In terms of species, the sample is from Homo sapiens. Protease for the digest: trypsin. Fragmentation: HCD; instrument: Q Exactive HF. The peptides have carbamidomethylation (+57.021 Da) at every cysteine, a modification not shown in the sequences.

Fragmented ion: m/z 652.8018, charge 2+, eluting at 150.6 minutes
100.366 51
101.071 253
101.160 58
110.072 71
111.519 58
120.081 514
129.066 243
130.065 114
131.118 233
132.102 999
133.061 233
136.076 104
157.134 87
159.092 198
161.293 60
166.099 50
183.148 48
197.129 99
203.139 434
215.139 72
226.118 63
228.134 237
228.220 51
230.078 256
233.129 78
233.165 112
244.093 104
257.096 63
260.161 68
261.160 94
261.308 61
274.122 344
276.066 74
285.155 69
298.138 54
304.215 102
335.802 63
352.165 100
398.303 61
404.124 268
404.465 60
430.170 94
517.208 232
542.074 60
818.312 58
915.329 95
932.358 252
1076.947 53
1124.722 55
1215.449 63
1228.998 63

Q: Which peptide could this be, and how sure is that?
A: ICDQWDNLGAL - very high

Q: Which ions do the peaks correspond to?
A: [(101.071, "Q immonium"), (132.102, "y1"), (159.092, "W immonium"), (203.139, "y2"), (260.161, "y3"), (274.122, "b2"), (285.155, "int(NLG)"), (404.124, "int(CDQ)"), (430.170, "int(DQW)"), (517.208, "b4"), (818.312, "b6"), (915.329, "b7-NH3"), (932.358, "b7")]

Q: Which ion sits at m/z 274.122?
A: m/z 274.122 is assigned as b2, that is, the first 2 residues (IC), charge 1+.

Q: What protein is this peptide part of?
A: Alpha-actinin-1 (ACTN1, P12814), residues 479 to 489.

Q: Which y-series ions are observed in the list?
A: y1, y2 and y3.

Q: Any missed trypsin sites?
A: None present.